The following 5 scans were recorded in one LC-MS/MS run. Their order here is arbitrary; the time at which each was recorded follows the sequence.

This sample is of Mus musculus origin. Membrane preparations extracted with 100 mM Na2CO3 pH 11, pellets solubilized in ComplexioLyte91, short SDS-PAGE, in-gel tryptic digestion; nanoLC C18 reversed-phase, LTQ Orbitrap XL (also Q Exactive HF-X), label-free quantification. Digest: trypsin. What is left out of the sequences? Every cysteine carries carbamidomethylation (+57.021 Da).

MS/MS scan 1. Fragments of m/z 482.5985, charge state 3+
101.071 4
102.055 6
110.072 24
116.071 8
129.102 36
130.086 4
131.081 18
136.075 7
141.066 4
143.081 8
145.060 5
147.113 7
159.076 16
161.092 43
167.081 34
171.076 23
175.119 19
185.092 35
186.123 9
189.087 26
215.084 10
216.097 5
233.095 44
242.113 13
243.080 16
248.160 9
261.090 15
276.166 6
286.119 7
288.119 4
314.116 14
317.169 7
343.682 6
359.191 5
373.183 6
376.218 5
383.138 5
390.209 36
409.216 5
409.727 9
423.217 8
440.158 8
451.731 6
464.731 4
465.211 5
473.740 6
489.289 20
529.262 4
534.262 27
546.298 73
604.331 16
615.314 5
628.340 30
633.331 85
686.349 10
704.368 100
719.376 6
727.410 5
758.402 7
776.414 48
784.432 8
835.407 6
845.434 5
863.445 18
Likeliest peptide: TRLAADVGKGSSQR
P(correct): 99%
Peak labels: Q immonium = 101.071; y1 = 175.119; b3++ = 186.123; y3-NH3 = 373.183; y3 = 390.209; y8++ = 409.727; y5 = 534.262; b6 = 628.340; y7 = 719.376; b7 = 727.410; b8 = 784.432
Apparently also in the isolation window: TSATDLQTK, charge 2, m/z 482.75; its peaks: y1 = 147.113; b2 = 189.087; y2 = 248.160; y3 = 376.218; y5 = 604.331; y7 = 776.414; y8 = 863.445
Retention time: 27.7 min

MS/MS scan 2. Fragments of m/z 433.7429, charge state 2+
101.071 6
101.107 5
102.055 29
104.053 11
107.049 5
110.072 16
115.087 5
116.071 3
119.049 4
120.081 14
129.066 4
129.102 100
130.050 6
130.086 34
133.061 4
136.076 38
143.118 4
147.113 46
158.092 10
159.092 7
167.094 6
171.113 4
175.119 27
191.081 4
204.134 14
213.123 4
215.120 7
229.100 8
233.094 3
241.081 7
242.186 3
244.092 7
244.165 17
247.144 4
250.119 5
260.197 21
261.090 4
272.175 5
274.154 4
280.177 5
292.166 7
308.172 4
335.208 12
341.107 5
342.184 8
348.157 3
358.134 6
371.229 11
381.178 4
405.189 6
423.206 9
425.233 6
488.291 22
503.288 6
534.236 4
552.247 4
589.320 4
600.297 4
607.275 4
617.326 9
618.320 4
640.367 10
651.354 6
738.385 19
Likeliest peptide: KSYPMLK
P(correct): 99%
Peak labels: a1 = 101.107; M immonium = 104.053; y1-H2O = 129.102; y1-NH3 = 130.086; Y immonium = 136.076; y1 = 147.113; y2-H2O = 242.186; y2 = 260.197; int PML = 342.184; int SYP = 348.157; precursor-NH3++ = 425.233; y4 = 488.291; y5 = 651.354; y6 = 738.385
Retention time: 39.1 min

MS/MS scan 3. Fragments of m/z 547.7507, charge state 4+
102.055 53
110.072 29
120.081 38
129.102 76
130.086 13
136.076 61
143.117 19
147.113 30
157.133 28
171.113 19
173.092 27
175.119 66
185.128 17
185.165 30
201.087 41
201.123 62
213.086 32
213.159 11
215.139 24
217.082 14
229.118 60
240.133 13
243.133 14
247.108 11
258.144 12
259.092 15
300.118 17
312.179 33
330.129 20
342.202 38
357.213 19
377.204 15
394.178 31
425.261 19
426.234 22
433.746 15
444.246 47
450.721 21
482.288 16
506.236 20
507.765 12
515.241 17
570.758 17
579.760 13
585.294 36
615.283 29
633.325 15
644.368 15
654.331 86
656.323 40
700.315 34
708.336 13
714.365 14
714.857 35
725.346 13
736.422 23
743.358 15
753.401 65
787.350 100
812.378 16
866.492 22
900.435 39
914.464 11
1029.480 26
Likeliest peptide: KEVSPDSSEAEELSDCLHR
P(correct): 99%
Peak labels: E immonium = 102.055; H immonium = 110.072; y1 = 175.119; b2-H2O = 240.133; b2 = 258.144; int SPD = 300.118; y2 = 312.179; int EAE = 330.129; b3 = 357.213; y6++ = 394.178; y3 = 425.261; b4-H2O = 426.234; b4 = 444.246; y7++ = 450.721; y8-H2O++ = 506.236; y8++ = 515.241; y9-H2O++ = 570.758; y9++ = 579.760; y4 = 585.294; y10++ = 615.283; b6 = 656.323; y5 = 700.315; b7-H2O = 725.346; b7 = 743.358; y6 = 787.350; b8-H2O = 812.378; y7 = 900.435; y8 = 1029.480
Retention time: 74.6 min

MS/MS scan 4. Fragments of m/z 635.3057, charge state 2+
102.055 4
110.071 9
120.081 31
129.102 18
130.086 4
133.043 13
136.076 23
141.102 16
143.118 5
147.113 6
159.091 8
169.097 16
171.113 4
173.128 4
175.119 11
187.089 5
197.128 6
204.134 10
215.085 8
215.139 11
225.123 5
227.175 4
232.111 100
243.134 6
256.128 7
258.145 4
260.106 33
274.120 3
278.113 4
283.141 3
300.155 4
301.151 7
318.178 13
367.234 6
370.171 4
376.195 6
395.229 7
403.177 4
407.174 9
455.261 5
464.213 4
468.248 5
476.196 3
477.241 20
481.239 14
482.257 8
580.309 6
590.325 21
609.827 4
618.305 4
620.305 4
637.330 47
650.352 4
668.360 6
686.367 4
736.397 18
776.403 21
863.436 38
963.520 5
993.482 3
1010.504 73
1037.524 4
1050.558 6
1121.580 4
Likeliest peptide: CVFSWITSNR
P(correct): 99%
Peak labels: F immonium = 120.081; a1 = 133.043; W immonium = 159.091; y1 = 175.119; int IT-H2O = 197.128; int IT = 215.139; a2 = 232.111; b2 = 260.106; int SW = 274.120; y3 = 376.195; b3 = 407.174; b4-H2O = 476.196; y4 = 477.241; y5 = 590.325; y6 = 776.403; y7 = 863.436; y8-NH3 = 993.482; y8 = 1010.504
Apparently also in the isolation window: ELGLSSVPASGGLVGVYNGK, charge 3, m/z 635.34; its peaks: y1 = 147.113; y2 = 204.134; b2 = 243.134; b3 = 300.155; y3 = 318.178; y4 = 481.239; y5 = 580.309; y6 = 637.330; b7 = 686.367; y7 = 736.397; y10 = 963.520; y11 = 1050.558
Retention time: 108.4 min

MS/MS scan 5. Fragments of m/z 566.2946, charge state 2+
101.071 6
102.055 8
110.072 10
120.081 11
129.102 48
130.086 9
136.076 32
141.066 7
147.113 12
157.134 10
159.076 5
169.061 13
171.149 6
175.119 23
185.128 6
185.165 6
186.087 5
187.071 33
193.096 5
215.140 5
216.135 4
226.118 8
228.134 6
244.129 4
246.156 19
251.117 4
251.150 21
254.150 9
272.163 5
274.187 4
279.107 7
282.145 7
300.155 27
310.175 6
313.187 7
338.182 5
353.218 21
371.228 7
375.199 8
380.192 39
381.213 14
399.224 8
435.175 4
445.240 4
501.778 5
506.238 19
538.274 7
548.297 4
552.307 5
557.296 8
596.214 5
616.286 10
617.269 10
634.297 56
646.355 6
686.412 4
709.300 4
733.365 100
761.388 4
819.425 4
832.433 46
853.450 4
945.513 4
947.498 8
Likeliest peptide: EGLVVQMEAR
P(correct): 99%
Peak labels: Q immonium = 101.071; a1 = 102.055; a2 = 159.076; b2-H2O = 169.061; y1 = 175.119; b2 = 187.071; int VQ = 228.134; y2 = 246.156; a3 = 272.163; b3-H2O = 282.145; b3 = 300.155; a4 = 371.228; y3 = 375.199; b4-H2O = 381.213; b4 = 399.224; y9++ = 501.778; y4 = 506.238; y5-H2O = 616.286; y5-NH3 = 617.269; y5 = 634.297; y6 = 733.365; y7 = 832.433; y8 = 945.513
Retention time: 73.1 min